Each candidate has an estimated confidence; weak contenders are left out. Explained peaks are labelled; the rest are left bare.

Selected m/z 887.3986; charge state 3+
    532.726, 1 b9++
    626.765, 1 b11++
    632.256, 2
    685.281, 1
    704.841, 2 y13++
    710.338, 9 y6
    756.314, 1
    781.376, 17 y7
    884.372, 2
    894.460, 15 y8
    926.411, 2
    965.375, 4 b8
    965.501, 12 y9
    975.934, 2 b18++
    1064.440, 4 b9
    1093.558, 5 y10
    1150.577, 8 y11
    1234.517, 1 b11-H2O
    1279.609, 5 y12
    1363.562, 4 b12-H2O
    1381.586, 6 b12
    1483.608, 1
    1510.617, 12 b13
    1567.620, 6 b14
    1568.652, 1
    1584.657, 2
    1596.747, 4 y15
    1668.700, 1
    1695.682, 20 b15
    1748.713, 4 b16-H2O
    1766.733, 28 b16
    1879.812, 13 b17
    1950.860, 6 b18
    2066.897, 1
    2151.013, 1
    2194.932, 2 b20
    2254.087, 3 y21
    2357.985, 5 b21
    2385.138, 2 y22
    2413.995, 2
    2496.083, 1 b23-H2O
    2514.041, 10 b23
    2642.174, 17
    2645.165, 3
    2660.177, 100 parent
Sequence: C(cam)DMTDDKVVSTEEGQALADEYGVK (99%)
Modifications: carbamidomethylation on C1 | Chemical formula: C109H174N28O45S2 | Explained intensity: 89% | Protein: Ras-related protein Rab-1 (AM587_10017679, W2GLB2) | Precursor neutral mass: 2659.174 Da

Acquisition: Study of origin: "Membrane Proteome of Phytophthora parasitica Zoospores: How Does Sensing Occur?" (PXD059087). Sample origin: Phytophthora nicotianae. Conditions of this sample: material: zoospore flagella membrane fraction; time: zoospore stage; medium: V8 liquid medium, then 2% water agar for 7 days, zoospores released in water; extract: membrane-enriched (Mem-PER), SDS-PAGE gel band in-gel tryptic digest. Digestion: trypsin. Spectra were acquired on timsTOF Pro.